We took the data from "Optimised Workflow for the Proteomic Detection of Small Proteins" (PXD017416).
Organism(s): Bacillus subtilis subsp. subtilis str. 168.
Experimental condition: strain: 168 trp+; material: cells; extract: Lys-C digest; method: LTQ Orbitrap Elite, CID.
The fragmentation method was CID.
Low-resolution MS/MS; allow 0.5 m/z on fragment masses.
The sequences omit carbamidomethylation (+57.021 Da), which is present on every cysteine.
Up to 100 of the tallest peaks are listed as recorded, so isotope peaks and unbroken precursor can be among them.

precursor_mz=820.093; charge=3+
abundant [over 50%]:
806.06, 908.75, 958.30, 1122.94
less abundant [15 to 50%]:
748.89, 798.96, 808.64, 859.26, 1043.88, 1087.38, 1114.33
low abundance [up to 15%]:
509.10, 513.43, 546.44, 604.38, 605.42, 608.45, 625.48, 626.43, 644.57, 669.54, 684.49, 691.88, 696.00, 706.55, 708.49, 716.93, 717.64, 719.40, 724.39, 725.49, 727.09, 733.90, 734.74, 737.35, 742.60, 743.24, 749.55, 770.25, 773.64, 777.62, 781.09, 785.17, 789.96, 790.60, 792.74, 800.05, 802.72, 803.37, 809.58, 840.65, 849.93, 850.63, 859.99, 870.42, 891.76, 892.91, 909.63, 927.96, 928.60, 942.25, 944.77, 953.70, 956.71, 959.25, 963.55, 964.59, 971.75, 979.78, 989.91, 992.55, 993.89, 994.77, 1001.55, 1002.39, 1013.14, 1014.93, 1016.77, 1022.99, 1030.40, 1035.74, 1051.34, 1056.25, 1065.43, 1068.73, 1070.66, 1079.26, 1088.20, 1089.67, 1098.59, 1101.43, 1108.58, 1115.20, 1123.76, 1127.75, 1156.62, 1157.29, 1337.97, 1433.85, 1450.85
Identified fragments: y6 = 604.38, y7 +D = 719.40, y9 +LM = 963.55, y12(2+) +FAR = 669.54, y13(2+) +D = 727.09, y14(2+) +Y = 808.64, y15(2+) +T = 859.26, y16(2+) +V = 908.75, y17(2+) +V = 958.30, y18(2+) +K(+43.01) = 1043.88, y19(2+) +S = 1087.38, y20(2+) +A = 1122.94, b7 = 742.60, b17(2+) = 956.71, b7-17 or y19(3+) = 725.49, b13(2+) or y20(3+) = 748.89, y6+i = 605.42
Likeliest peptide: TIASK(+43.01)VVTYDFARLMDGATEVK
Probability: 85%
Elemental formula: C108H176N28O35S
Theoretical neutral mass: 2457.2574 Da
Matched intensity: 51%
Cleavages seen: 13 of 21
Organism: Bacillus subtilis
Neutral mass: 2457.257 Da